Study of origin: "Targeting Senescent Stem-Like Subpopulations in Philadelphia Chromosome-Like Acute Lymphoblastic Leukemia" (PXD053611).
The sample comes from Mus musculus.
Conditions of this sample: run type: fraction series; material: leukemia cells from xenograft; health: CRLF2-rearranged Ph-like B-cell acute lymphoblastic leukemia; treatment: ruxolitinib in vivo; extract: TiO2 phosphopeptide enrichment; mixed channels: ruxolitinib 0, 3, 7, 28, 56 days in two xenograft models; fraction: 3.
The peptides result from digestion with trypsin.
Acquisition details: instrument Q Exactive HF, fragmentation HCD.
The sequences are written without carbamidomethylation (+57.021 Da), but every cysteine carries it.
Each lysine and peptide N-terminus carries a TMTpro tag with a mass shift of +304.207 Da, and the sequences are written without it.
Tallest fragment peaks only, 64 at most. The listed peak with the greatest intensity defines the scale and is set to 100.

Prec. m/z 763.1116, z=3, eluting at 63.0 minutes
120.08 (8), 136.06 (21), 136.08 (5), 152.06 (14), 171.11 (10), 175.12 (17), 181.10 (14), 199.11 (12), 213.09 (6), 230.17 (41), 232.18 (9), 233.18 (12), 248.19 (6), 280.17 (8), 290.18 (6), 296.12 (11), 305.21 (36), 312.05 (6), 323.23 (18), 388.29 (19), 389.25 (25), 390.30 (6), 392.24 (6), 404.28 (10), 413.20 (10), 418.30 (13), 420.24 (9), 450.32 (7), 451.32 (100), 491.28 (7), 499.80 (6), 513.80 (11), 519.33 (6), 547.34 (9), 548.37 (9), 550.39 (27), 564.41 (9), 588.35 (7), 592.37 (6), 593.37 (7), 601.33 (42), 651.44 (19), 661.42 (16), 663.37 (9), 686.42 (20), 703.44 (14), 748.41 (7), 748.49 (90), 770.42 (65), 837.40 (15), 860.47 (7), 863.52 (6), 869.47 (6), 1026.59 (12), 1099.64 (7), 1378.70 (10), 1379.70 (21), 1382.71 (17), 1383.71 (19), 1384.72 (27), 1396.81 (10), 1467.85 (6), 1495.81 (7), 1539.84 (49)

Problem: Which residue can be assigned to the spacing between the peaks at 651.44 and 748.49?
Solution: The residue matching the gap of 97.05 is proline (P), residue mass 97.05.

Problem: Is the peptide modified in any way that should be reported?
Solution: The answer is no.

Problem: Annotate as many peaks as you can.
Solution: internal TP-28 171.11, internal TP-18 181.10, internal TP 199.11, internal DP 213.09, cleaved tag 305.21, a1 390.30, b4-17^2 392.24, internal PTVD 413.20, b1 418.30, y1 451.32, b6^2 513.80, b2 547.34, y2 550.39, y3 651.44, b9^2 663.37, b3-17 686.42, b3 703.44, y4 748.49, b11^2 770.42, b13-18^2 860.47, y5 863.52, b13^2 869.47, b6 1026.59, b11 1539.84

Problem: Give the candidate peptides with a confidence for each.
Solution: {"LERPPETPTVDPTVK": "99%"}

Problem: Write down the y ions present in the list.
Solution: y1, y2, y3, y4 and y5.